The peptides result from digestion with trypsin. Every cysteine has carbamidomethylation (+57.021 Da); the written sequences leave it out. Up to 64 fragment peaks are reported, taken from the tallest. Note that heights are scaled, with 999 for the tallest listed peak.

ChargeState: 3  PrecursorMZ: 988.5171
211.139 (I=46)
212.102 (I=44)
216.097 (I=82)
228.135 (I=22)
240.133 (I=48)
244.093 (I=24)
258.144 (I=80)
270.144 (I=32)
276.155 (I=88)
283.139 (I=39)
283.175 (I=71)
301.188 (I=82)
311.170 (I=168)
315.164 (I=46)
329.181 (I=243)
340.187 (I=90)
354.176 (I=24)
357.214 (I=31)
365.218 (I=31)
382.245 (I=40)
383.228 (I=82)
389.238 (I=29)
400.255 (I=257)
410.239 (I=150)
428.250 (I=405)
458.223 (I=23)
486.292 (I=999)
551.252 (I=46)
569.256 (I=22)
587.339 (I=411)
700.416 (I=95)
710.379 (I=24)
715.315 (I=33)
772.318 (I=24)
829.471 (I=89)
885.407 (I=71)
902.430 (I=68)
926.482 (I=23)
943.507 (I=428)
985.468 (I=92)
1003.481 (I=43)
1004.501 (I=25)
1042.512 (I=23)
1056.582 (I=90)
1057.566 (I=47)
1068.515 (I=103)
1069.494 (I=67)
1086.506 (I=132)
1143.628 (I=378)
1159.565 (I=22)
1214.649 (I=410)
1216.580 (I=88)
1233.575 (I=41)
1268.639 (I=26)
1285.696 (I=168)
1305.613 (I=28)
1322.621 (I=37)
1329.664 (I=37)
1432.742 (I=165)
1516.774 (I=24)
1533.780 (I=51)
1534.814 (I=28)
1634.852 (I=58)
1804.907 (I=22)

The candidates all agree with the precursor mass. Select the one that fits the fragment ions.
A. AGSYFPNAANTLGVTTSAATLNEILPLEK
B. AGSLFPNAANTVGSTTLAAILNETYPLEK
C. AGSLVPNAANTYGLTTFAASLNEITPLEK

C fits best. Matched fragment ions of the b and y series: 4 for A, 5 for B and 21 for C.

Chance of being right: 99%
Assigned peaks:
- 212.102: internal PN
- 216.097: b3
- 228.135: internal LN
- 244.093: internal NE
- 258.144: y2-H2O
- 276.155: y2
- 283.139: internal PNA
- 301.188: a4
- 311.170: b4-H2O
- 315.164: internal SLN
- 329.181: b4
- 340.187: internal PLE
- 354.176: internal PNAA
- 357.214: internal GSLV
- 389.238: y3
- 400.255: a5
- 410.239: b5-H2O
- 428.250: b5
- 458.223: internal NEIT
- 486.292: y4
- 587.339: y5
- 700.416: y6
- 710.379: b8
- 829.471: y7
- 926.482: y8-NH3
- 943.507: y8
- 1056.582: y9
- 1143.628: y10
- 1159.565: b12
- 1214.649: y11
- 1216.580: b13
- 1268.639: y24++
- 1285.696: y12
- 1329.664: b14
- 1432.742: y13
- 1516.774: y14-NH3
- 1634.852: y15